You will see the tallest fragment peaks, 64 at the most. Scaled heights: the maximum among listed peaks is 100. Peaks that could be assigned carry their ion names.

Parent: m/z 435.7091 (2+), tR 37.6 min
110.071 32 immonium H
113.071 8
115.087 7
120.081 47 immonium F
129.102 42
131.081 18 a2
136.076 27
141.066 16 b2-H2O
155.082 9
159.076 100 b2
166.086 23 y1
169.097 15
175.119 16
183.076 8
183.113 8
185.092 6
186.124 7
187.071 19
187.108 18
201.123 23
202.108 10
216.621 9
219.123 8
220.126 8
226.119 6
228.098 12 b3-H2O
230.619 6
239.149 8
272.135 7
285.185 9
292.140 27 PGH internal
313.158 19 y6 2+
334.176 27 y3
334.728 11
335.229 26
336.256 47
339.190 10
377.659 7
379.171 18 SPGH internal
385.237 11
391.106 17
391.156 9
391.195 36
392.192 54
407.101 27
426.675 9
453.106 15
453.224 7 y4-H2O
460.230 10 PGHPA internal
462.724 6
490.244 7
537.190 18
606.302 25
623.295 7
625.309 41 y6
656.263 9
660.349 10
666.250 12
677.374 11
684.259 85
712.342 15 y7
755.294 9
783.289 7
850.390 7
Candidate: ASSPGHPAF [99%]
Modifications: none | Explained intensity: 35% | From protein: Protein FAM117A (FAM117A, Q9C073) | Position in protein: 304-312 | Organism: Homo sapiens | Precursor neutral mass: 869.404 Da

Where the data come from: The sample under study is from Homo sapiens. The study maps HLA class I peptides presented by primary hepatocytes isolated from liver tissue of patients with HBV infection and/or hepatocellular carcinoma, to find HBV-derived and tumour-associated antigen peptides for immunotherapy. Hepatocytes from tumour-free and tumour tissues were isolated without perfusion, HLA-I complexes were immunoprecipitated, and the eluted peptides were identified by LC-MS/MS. Recorded for this sample: extract: HLA-I bound peptides (immunoprecipitation). Protease treatment was omitted before the peptides were measured. These are HCD spectra acquired on Orbitrap Fusion Lumos.